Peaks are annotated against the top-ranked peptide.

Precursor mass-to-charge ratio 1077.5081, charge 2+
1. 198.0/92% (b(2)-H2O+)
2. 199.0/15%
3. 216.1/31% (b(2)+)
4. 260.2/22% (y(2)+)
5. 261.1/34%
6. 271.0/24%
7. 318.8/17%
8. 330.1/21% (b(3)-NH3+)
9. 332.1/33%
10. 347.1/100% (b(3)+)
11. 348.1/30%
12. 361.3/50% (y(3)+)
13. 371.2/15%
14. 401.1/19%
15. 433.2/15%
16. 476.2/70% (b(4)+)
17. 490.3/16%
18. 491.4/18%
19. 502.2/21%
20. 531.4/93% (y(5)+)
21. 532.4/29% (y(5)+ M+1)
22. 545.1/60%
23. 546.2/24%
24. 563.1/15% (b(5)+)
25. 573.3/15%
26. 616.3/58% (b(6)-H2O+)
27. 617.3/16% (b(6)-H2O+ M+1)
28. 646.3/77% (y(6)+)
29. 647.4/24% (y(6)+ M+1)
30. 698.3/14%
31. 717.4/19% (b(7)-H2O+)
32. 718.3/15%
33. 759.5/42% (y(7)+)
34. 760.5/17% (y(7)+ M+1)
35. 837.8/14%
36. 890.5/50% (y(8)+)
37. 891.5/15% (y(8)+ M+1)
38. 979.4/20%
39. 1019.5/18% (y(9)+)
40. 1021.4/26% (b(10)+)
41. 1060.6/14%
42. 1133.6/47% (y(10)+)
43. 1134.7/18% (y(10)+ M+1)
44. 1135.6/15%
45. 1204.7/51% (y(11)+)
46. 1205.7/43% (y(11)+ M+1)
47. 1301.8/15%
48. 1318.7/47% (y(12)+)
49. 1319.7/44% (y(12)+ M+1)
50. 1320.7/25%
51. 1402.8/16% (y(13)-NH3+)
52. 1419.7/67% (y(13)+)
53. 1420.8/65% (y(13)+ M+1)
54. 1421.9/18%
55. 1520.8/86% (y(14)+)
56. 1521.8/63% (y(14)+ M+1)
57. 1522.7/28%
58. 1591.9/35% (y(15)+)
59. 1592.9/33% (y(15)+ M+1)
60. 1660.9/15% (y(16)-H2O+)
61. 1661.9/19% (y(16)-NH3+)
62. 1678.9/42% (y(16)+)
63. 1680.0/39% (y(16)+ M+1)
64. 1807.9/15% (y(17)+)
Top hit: [+43.0058]-TAMESATTNANEMIDGLTLK [45%] or none of these [55%]

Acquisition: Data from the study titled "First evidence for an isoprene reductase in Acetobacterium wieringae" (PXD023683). Experimental condition: organism: enrichment culture (Acetobacterium wieringae and Comamonas sp.); material: cells; medium: H2/bicarbonate minimal medium; treatment: no isoprene; time: 10 days. Proteolysis was carried out with trypsin. Setup: Orbitrap Fusion Lumos, HCD. Fragments were measured at unit resolution, so match them within 0.5 m/z.